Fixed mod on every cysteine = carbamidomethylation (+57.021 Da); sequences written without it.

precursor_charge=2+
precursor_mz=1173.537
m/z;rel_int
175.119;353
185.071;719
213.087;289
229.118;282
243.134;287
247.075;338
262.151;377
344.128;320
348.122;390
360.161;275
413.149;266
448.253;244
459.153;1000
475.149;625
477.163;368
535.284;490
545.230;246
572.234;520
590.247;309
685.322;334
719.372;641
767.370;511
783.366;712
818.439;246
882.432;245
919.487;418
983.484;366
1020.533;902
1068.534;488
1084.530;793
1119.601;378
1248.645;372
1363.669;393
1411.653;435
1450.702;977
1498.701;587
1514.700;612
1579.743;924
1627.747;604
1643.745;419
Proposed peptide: ETMDLLESDEVTTVTM[Oxidation]SSVSR (prob. 99%)
Mods: oxidation on M16 | Bond coverage: 12 of 20 | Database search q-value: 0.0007 | Stretches of unproven order: E1-D4, S8-V11, T15-M16, S18-V19
Peak assignments:
- b4-H2O, 459.153
- y14-CH4SO, 1450.702
- y15-CH4SO, 1579.743
- y10-CH4SO, 1020.533
- y10, 1084.530
- y7, 783.366
- y7-CH4SO, 719.372
- y14, 1514.700
- b5-H2O, 572.234
- y5, 535.284
- y15, 1643.745
- y9-CH4SO, 919.487
- y13-CH4SO, 1363.669
- internal TMD, 348.122
- y11-CH4SO, 1119.601
- y2, 262.151
- y12-CH4SO, 1248.645
- b4, 477.163
- y9, 983.484
- y1, 175.119
- internal MD, 247.075
- b6-H2O, 685.322
- b3-H2O, 344.128
- b5, 590.247
- b2-H2O, 213.087
- internal LE, 243.134
- internal DL, 229.118
- internal MDL, 360.161
- y8-CH4SO, 818.439
- y8, 882.432
- y4, 448.253

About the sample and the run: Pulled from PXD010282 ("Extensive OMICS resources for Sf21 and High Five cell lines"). Species in the dataset: Spodoptera frugiperda and Trichoplusia ni. Sample details: strain: Sf21; material: cells; extract: tryptic peptides, high pH reversed-phase prefractionated; method: MaxQuant Andromeda peak list, HCD FTMS. Digested with trypsin. These are deconvoluted peaks, so an ion of higher charge, the precursor included, can appear at its 1+ m/z.